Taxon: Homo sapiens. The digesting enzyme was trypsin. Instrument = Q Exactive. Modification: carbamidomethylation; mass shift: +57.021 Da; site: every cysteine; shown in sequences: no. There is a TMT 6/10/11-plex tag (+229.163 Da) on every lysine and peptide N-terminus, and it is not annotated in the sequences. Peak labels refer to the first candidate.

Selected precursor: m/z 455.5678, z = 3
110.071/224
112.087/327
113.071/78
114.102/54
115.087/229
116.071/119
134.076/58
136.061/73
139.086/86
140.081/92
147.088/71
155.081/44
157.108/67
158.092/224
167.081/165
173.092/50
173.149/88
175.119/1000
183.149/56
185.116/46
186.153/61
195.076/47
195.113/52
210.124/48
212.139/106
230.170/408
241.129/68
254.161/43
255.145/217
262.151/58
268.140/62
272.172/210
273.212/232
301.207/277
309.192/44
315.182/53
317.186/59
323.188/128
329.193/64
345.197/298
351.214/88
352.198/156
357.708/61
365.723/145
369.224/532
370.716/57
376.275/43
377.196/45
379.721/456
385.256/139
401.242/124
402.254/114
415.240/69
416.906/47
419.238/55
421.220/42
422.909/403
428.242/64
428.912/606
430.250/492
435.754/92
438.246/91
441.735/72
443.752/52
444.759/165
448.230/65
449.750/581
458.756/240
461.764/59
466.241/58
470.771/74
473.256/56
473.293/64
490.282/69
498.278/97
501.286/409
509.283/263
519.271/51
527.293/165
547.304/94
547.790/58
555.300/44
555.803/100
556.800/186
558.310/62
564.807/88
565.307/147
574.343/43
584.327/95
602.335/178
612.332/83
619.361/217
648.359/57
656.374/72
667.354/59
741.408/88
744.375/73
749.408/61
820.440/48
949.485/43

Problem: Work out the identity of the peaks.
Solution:
112.087	Imm-R-NH3
155.081	int AT-H2O
157.108	y1-H2O
158.092	y1-NH3
173.092	int AT
175.119	y1
185.116	y3^2
195.113	int PP
230.170	tag ion
254.161	y2-H2O
255.145	y2-NH3
272.172	y2
273.212	a1
301.207	b1
329.193	int ATR
351.214	y3-H2O
352.198	y3-NH3
369.224	y3
370.716	b5-H2O^2
379.721	b5^2
402.254	a2
415.240	b6^2
419.238	y8-H3PO4^2
422.909	p-H3PO4^3
430.250	b2
438.246	y4-H3PO4
449.750	b7-H3PO4^2
473.293	a3
498.278	b8-H3PO4^2
501.286	b3
509.283	y5-H3PO4
574.343	a4
584.327	b4-H2O
602.335	b4
741.408	b5-NH3

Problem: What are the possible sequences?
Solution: AEATRAS(ph)PPR
Assignment confidence: firm
Alternatives: nothing close